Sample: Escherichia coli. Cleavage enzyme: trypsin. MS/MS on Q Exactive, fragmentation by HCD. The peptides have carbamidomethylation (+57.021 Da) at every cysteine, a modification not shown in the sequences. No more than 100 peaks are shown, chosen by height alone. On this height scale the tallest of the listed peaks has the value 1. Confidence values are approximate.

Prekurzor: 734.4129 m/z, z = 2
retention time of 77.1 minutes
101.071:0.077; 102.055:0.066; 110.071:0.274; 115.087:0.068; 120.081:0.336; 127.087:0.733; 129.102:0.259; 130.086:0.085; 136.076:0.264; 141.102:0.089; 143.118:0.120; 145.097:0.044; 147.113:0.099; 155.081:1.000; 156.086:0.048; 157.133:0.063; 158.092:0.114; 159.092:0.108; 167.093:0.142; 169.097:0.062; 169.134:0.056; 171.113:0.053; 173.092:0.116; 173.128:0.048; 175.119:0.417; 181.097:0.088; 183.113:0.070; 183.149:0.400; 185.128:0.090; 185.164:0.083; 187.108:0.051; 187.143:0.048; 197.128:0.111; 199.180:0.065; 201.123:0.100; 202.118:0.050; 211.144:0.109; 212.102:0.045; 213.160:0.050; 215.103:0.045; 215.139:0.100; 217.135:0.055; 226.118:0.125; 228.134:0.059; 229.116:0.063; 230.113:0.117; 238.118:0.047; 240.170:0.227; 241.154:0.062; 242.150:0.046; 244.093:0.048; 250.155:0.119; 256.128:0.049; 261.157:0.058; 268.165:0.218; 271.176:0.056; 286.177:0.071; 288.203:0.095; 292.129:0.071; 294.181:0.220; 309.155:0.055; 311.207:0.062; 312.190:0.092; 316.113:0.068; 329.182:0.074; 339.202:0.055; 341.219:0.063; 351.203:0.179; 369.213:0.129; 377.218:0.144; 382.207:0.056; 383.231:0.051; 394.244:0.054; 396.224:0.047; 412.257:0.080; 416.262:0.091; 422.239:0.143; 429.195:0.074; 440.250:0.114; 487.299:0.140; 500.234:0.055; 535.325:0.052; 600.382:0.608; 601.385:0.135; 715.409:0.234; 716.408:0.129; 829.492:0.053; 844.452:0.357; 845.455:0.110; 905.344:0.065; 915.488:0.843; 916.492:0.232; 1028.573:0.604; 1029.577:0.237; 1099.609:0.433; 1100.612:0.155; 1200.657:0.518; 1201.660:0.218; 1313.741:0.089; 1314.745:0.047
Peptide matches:
- GPITALAEDLAQLR (confidence 99%)
Modifications: none | Chemical formula: C64H110N18O21 | Calculated monoisotopic mass: 1466.8093 Da | Precursor error: +1.3 ppm | Bond coverage: 12 of 13 | Protein: Iron uptake system component EfeO (efeO, Q8XAS6) | Taxon: Escherichia coli | Precursor neutral mass: 1466.811 Da | Order taken from the database: G1-P2
Peak labels: 155.081 [b(2)] | 915.488 [y(8)] | 127.087 [a(2)] | 600.382 [y(5)] | 1028.573 [y(9)] | 1200.657 [y(11)] | 1099.609 [y(10)] | 175.119 [y(1)] | 183.149 [int(PI-CO)] | 844.452 [y(7)] | 1029.577 [y(9) iso1] | 715.409 [y(6)] | 916.492 [y(8) iso1] | 240.170 [a(3)] | 294.181 [int(PIT-H2O)] | 1201.660 [y(11) iso1] | 268.165 [b(3)] | 351.203 [b(4)-H2O] | 1100.612 [y(10) iso1] | 422.239 [b(5)-H2O] | 487.299 [y(4)] | 601.385 [y(5) iso1] | 716.408 [y(6) iso1] | 369.213 [b(4)] | 250.155 [b(3)-H2O] | 173.092 [int(TA)] | 158.092 [y(1)-NH3] | 440.250 [b(5)] | 197.128 [int(IT-H2O)] | 845.455 [y(7) iso1] | 211.144 [int(PI)] | 201.123 [int(DL-CO)] | 215.139 [int(IT)] | 288.203 [y(2)] | 312.190 [int(PIT)] | 416.262 [y(3)] | 185.128 [int(AL)] | 1313.741 [y(12)] | 412.257 [a(5)] | 101.071 [immonium Q] | 429.195 [int(LAED)] | 286.177 [int(ITA)] | 316.113 [int(AED)] | 102.055 [immonium E] | 341.219 [a(4)] | 157.133 [int(AL-CO)] | 229.116 [int(DL)] | 271.176 [y(2)-NH3] | 535.325 [b(6)-H2O] | 383.231 [int(PITA)] | 156.086 [b(2) iso1] | 187.143 [int(IT-CO)] | 1314.745 [y(12) iso1] | 242.150 [int(QL)] | 145.097 [int(TA-CO)]